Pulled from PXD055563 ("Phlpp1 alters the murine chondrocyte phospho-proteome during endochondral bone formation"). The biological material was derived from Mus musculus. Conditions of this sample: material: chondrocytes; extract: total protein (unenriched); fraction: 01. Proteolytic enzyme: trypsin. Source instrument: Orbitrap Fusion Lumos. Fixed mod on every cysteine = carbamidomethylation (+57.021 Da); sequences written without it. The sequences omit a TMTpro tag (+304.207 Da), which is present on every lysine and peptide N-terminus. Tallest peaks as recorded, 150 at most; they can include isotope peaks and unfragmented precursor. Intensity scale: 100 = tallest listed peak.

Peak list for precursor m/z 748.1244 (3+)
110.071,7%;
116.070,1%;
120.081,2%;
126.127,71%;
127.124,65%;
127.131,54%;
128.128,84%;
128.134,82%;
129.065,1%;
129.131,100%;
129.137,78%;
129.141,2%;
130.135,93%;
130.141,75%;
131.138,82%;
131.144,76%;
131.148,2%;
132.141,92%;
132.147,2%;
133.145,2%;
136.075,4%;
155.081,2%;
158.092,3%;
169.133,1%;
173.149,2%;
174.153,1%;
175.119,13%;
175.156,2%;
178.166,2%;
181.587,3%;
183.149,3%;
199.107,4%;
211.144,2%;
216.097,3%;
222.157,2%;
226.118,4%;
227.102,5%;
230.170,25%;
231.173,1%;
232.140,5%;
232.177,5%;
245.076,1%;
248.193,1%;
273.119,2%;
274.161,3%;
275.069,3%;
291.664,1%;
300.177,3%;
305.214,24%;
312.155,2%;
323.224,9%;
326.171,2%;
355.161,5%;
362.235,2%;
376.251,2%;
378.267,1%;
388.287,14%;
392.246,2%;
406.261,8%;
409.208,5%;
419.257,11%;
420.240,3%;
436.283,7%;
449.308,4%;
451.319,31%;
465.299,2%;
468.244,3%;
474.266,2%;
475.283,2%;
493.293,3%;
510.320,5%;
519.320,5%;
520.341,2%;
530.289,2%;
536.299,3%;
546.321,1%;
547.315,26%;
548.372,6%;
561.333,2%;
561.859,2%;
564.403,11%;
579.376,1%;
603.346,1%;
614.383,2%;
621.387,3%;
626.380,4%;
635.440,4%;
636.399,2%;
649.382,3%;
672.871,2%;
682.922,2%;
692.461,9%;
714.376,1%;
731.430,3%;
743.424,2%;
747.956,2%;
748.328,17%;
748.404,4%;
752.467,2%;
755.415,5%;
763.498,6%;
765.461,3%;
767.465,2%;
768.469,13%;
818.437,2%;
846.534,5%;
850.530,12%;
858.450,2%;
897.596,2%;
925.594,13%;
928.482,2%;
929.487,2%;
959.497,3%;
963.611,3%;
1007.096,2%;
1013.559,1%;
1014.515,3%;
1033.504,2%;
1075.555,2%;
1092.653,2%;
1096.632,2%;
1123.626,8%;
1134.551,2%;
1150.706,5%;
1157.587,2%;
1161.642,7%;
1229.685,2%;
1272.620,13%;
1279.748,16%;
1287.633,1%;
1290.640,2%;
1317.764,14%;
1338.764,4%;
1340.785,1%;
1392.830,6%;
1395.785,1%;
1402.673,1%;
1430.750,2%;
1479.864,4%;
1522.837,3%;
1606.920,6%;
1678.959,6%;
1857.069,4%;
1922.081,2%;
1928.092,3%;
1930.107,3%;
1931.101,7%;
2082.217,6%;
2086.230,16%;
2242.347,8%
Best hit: TSKPQELSAGALK [0.99]
Mods: only the fixed ones
Explained intensity: 73%
Bond coverage: 11 of 12
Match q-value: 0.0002
Protein match: Tyrosine-protein phosphatase non-receptor type 12 (Ptpn12, P35831)
Observed mass: 2241.351 Da
Residues whose order the peaks leave open: P4-Q5
Peaks accounted for: tag reporter 126.13; tag reporter 127.12; tag reporter 127.13; tag reporter 128.13; tag reporter 128.13; tag reporter 129.13; tag reporter 129.14; tag reporter 129.14; tag reporter 130.14; tag reporter 130.14; tag reporter 131.14; tag reporter 131.14; tag reporter 131.15; tag reporter 132.14; tag reporter 132.15; tag reporter 133.15; int(SAG) 216.10; intact tag 305.21; int(PQE) 355.16; a1 378.27; b1 406.26; y1 451.32; a2 465.30; int(PQEL) 468.24; b2-H2O 475.28; b2 493.29; y2 564.40; y3 635.44; y4 692.46; b8-H2O++ 731.43; y5 763.50; y6 850.53; a3 897.60; b3 925.59; y7 963.61; y8 1092.65; b5 1150.71; b6 1279.75; y10 1317.76; b7 1392.83; b8 1479.86; b11 1678.96; precursor 2242.35